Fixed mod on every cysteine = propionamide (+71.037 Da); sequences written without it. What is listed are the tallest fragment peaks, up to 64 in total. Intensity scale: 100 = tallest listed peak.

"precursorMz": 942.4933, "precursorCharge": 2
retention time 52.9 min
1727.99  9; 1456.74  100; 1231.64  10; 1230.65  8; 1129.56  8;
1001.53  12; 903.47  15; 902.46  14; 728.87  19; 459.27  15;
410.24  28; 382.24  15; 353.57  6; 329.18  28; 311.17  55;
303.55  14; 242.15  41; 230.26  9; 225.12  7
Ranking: {"LQSVPETQVSQLDNGLR": "strong, 90%"}
PTMs: none
Precursor error: -1.5 ppm
Explained intensity: 82%
Protein match: Cytochrome b-c1 complex subunit 1, mitochondrial (UQCRC1, P31800)
Protein positions: 42-58
Protein's organism: Bos taurus
Peptide ends: one end was not made by the enzyme
Residues the ladder does not order: L1-Q2, P5-E6, T7-Q8, S10-D13, N14-R17
Peak labels: 225.12: b2-NH3 | 242.15: b2 | 311.17: b3-H2O | 329.18: b3 | 410.24: b4-H2O | 459.27: y4 | 728.87: y13²⁺ | 902.46: y8 | 1001.53: y9 | 1230.65: y11 | 1231.64: y11 13C | 1456.74: y13

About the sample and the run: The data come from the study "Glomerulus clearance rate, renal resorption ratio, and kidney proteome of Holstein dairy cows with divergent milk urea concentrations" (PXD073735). The specimen is from Bos taurus. Recorded for this sample: strain: German Holstein; material: kidney cortex and medulla; medium: total mixed ration, 15% crude protein. Proteins were subjected to digestion with trypsin. Source instrument: Q Exactive HF.